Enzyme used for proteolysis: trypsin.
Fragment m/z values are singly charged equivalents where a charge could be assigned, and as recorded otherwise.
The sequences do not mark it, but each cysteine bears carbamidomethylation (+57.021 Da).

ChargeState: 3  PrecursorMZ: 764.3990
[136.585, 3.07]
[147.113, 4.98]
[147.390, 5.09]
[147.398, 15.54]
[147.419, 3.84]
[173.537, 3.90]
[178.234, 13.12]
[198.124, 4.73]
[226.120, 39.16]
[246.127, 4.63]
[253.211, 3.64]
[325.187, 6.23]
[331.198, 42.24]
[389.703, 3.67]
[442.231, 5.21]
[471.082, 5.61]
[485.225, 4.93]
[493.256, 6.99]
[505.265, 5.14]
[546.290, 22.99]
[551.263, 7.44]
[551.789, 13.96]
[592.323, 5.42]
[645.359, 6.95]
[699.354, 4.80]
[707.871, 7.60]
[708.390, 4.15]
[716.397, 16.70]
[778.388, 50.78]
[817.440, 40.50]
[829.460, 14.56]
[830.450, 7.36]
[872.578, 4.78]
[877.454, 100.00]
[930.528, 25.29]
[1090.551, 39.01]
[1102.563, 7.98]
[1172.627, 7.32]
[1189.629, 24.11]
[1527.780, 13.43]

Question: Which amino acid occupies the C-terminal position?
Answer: That is lysine (K).

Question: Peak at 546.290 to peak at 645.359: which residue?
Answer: The residue matching the gap of 99.069 is valine (V), residue mass 99.068.

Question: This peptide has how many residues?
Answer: 21 residues.

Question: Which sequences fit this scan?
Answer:
* VQHQVADVPQVCLTAVSQPSK | confident

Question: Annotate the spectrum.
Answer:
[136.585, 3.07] n/a
[147.113, 4.98] y1
[147.390, 5.09] n/a
[147.398, 15.54] n/a
[147.419, 3.84] n/a
[173.537, 3.90] n/a
[178.234, 13.12] n/a
[198.124, 4.73] int PQ-CO
[226.120, 39.16] int PQ
[246.127, 4.63] n/a
[253.211, 3.64] n/a
[325.187, 6.23] int VPQ
[331.198, 42.24] y3
[389.703, 3.67] b7 2+
[442.231, 5.21] y4-NH3
[471.082, 5.61] n/a
[485.225, 4.93] n/a
[493.256, 6.99] b4
[505.265, 5.14] n/a
[546.290, 22.99] y5
[551.263, 7.44] n/a
[551.789, 13.96] b10 2+
[592.323, 5.42] b5
[645.359, 6.95] y6
[699.354, 4.80] int PQVCLT
[707.871, 7.60] y13 2+
[708.390, 4.15] n/a
[716.397, 16.70] y7
[778.388, 50.78] b7
[817.440, 40.50] y8
[829.460, 14.56] n/a
[830.450, 7.36] n/a
[872.578, 4.78] n/a
[877.454, 100.00] b8
[930.528, 25.29] y9
[1090.551, 39.01] y10
[1102.563, 7.98] b10
[1172.627, 7.32] n/a
[1189.629, 24.11] y11
[1527.780, 13.43] n/a